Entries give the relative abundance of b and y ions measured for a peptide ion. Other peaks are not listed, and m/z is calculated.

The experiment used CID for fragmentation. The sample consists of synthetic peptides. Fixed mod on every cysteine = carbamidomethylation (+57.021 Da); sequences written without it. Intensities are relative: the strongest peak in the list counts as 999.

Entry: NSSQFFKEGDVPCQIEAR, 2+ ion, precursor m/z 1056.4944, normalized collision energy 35
375.199|28(y3) 417.173|10(b4) 488.283|19(y4) 544.264|3(y9^2) 564.241|39(b5) 570.751|8(b10^2)
616.341|24(y5) 701.343|30(y12^2) 711.310|53(b6) 774.877|32(y13^2) 776.372|36(y6) 812.857|12(b14^2)
839.405|34(b7) 848.412|65(y14^2) 869.399|6(b15^2) 873.425|999(y7) 912.441|22(y15^2) 933.920|33(b16^2)
955.957|118(y16^2) 968.447|186(b8) 969.439|26(b17^2) 972.493|774(y8) 999.473|61(y17^2) 1025.469|123(b9)
1087.520|86(y9) 1140.496|453(b10) 1144.542|501(y10) 1239.564|296(b11) 1273.584|408(y11) 1336.617|5(b12)
1401.679|228(y12) 1496.647|16(b13) 1548.748|180(y13) 1624.706|34(b14) 1695.816|55(y14) 1737.790|44(b15)
1823.875|8(y15) 1866.833|61(b16) 1910.906|3(y16) 1937.870|27(b17)

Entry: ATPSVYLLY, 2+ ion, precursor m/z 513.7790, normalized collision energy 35
173.092|20(b2) 182.081|191(y1) 270.145|12(b3) 295.165|139(y2) 357.177|27(b4) 408.249|373(y3)
456.245|383(b5) 571.313|999(y4) 619.309|467(b6) 670.381|20(y5) 732.393|107(b7) 757.413|8(y6)
845.477|347(b8) 854.466|53(y7) 955.513|1(y8)

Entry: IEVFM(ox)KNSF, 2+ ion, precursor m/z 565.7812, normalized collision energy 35
166.086|64(y1) 243.134|820(b2) 248.132|5(y4^2) 253.118|149(y2) 321.649|2(y5^2) 342.202|262(b3)
367.161|21(y3) 382.704|12(b6^2) 395.184|30(y6^2) 439.726|44(b7^2) 444.718|275(y7^2) 483.242|885(b8^2)
489.271|78(b4) 495.256|162(y4) 509.239|40(y8^2) 636.306|129(b5) 642.292|238(y5) 764.401|66(b6)
789.360|648(y6) 878.444|216(b7) 888.428|999(y7) 965.476|237(b8) 1017.471|55(y8)

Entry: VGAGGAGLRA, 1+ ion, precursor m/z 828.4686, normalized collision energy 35
342.177|69(b5) 359.240|6(y3) 413.214|83(b6) 416.262|93(y4) 470.236|149(b7) 487.299|53(y5)
544.320|132(y6) 583.320|152(b8) 601.342|102(y7) 672.379|138(y8) 729.400|79(y9) 739.421|999(b9)

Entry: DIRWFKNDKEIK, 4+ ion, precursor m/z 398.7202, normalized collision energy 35
147.113|129(y1) 173.116|26(y4^3) 193.113|17(b3^2) 195.123|31(y3^2) 211.459|7(y5^3) 229.118|124(b2)
249.473|8(y6^3) 259.171|122(y4^2) 260.197|280(y2) 282.826|8(b6^3) 286.153|38(b4^2) 292.171|9(y7^3)
316.684|19(y5^2) 341.194|77(y8^3) 359.182|29(b8^3) 373.706|79(y6^2) 385.219|156(b3) 389.239|175(y3)
423.735|68(b6^2) 437.753|155(y7^2) 444.895|393(b10^3) 455.254|789(y10^3) 480.756|162(b7^2) 482.589|999(b11^3)
492.949|132(y11^3) 511.287|131(y8^2) 517.334|82(y4) 538.270|363(b8^2) 571.299|57(b4) 602.317|173(b9^2)
604.327|55(y9^2) 632.361|23(y5) 666.838|97(b10^2) 682.378|5(y10^2) 718.367|60(b5) 723.380|3(b11^2)
746.404|29(y6) 846.462|20(b6) 960.505|3(b7) 1021.568|1(y8) 1075.532|2(b8)

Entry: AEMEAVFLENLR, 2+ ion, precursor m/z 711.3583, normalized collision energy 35
201.087|4(b2) 288.203|43(y2) 332.127|68(b3) 396.224|1(y6^2) 402.246|241(y3) 445.758|1(y7^2)
461.170|58(b4) 481.277|2(y8^2) 531.289|484(y4) 532.207|241(b5) 611.318|216(y10^2) 631.276|556(b6)
644.373|346(y5) 778.344|241(b7) 791.441|999(y6) 890.509|324(y7) 891.428|467(b8) 961.547|157(y8)
1020.471|211(b9) 1090.589|59(y9) 1134.514|60(b10) 1221.630|33(y10) 1247.598|84(b11)

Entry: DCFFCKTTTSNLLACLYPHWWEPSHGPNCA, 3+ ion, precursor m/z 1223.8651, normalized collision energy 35
364.129|24(y3) 420.177|51(y8^2) 423.133|102(b3) 461.181|129(y4) 480.191|79(b7^2) 484.698|32(y9^2)
518.203|289(y5) 570.202|133(b4) 577.738|60(y10^2) 581.239|74(b9^2) 624.755|53(b10^2) 655.262|286(y6)
670.777|77(y11^2) 681.776|98(b11^2) 730.232|104(b5) 738.318|232(b12^2) 739.307|204(y12^2) 742.294|38(y7)
787.833|348(y13^2) 794.860|165(b13^2) 830.379|172(b14^2) 839.346|949(y8) 858.327|251(b6) 869.365|286(y14^2)
910.394|155(b15^2) 925.907|238(y15^2) 959.375|385(b7) 966.936|145(b16^2) 968.389|344(y9) 1005.922|252(y16^2)
1041.441|362(y17^2) 1048.468|294(b17^2) 1060.423|198(b8) 1096.994|236(b18^2) 1097.983|329(y18^2) 1154.468|492(y10)
1154.525|492(y19^2) 1161.470|485(b9) 1255.062|240(y21^2) 1258.563|176(b20^2) 1356.110|378(y23^2) 1362.545|127(b11)
1416.124|339(b22^2) 1470.681|238(y25^2) 1475.629|206(b12) 1477.607|163(y12) 1508.167|130(b24^2) 1574.659|999(y13)
1605.207|260(b26^2) 1624.231|148(y27^2) 1659.750|154(b14) 1737.723|234(y14) 1777.781|35(y29^2) 1819.781|117(b15)
1932.865|76(b16)

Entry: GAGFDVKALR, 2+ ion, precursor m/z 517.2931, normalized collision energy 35
175.119|52(y1) 186.087|32(b3) 288.203|89(y2) 293.705|74(y5^2) 333.156|39(b4) 338.177|1(b7^2)
351.219|73(y6^2) 359.240|290(y3) 424.753|227(y7^2) 430.237|68(b9^2) 448.183|115(b5) 453.264|999(y8^2)
487.335|394(y4) 488.782|251(y9^2) 547.251|90(b6) 586.404|441(y5) 675.346|18(b7) 701.430|525(y6)
746.383|45(b8) 848.499|52(y7) 859.467|87(b9) 905.520|118(y8) 976.557|1(y9)

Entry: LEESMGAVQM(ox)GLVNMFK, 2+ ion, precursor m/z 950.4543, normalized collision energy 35
294.181|106(y2) 372.177|122(b3) 425.222|250(y3) 459.209|300(b4) 478.241|71(y8^2) 539.265|546(y4)
542.270|161(y9^2) 590.249|120(b5) 627.323|102(y11^2) 638.333|428(y5) 647.271|74(b6) 655.833|80(y12^2)
718.308|203(b7) 721.354|87(y13^2) 751.417|251(y6) 764.870|141(y14^2) 808.439|598(y7) 817.376|325(b8)
829.391|341(y15^2) 955.474|104(y8) 1083.533|999(y9) 1092.470|229(b10) 1149.491|121(b11) 1182.601|710(y10)
1253.638|207(y11) 1262.576|232(b12) 1310.660|851(y12) 1361.644|488(b13) 1441.700|147(y13) 1475.687|239(b14)
1528.732|75(y14) 1606.727|187(b15) 1657.775|46(y15) 1753.796|225(b16)

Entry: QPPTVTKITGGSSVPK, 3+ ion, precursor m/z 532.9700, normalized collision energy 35
147.113|4(y1) 172.121|4(y3^2) 226.119|36(b2) 244.166|183(y2) 259.153|9(y5^2) 287.663|15(y6^2)
316.174|63(y7^2) 323.171|7(b3) 343.234|64(y3) 366.698|396(y8^2) 423.240|104(y9^2) 430.266|69(y4)
433.261|2(b8^2) 483.785|63(b9^2) 487.287|204(y10^2) 512.295|77(b10^2) 517.298|99(y5) 537.811|146(y11^2)
540.806|8(b11^2) 574.320|199(y6) 584.322|31(b12^2) 587.346|83(y12^2) 627.838|10(b13^2) 631.341|738(y7)
637.869|150(y13^2) 677.372|30(b14^2) 686.396|999(y14^2) 725.899|135(b15^2) 732.389|540(y8) 845.473|72(y9)
865.514|16(b8)